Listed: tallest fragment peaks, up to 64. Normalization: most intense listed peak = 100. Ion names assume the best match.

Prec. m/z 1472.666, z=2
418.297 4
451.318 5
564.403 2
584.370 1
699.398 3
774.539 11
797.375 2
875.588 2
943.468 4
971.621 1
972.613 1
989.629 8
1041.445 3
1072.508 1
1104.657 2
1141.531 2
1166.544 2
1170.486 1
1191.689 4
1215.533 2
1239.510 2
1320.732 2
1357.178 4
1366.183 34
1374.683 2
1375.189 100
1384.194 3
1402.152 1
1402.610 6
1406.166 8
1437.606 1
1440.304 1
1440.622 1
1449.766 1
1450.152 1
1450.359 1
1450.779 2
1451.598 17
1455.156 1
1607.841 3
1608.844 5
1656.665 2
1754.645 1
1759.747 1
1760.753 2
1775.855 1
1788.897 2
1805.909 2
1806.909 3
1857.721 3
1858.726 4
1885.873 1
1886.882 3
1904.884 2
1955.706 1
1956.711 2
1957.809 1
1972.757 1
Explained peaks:
418.297: b1
451.318: y1
564.403: y2
584.370: b3-H3PO4
699.398: b4-H3PO4
774.539: y4
797.375: b4
875.588: y5
943.468: b6-H3PO4
971.621: y6-H2O
989.629: y6
1041.445: b6
1072.508: b7-H3PO4
1104.657: y7
1170.486: b7
1191.689: y8
1239.510: b8-H3PO4
1320.732: y9
1449.766: y10
1450.779: y10 13C
1607.841: y12
1608.844: y12 13C
1805.909: y14-H3PO4
1806.909: y14-H3PO4 13C
1857.721: b14-H3PO4
1858.726: b14-H3PO4 13C
1885.873: y14-H2O
1955.706: b14
1956.711: b14 13C
Rank 1: (tmtpro)-LPS(ph)DEDES(ph)GTEESDNTPLLK(tmtpro) - 0.98
Formula: C105[13C]14H194N24[15N]4O53P2
Calculated mass: 2943.3172 Da
Matched intensity: 30%
Cleavages seen: 14 of 19
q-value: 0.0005
Measured neutral mass: 2943.317 Da
Order not fixed by the main ion series: P2-D4, E5-D6, G9-T10, P17-L18

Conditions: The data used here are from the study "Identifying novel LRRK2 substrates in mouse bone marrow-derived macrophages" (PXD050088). Organism(s): Mus musculus. Sample conditions: material: bone marrow-derived macrophages. The proteins underwent trypsin digestion. The mass spectrometer used was Orbitrap Eclipse, with CID as the fragmentation method.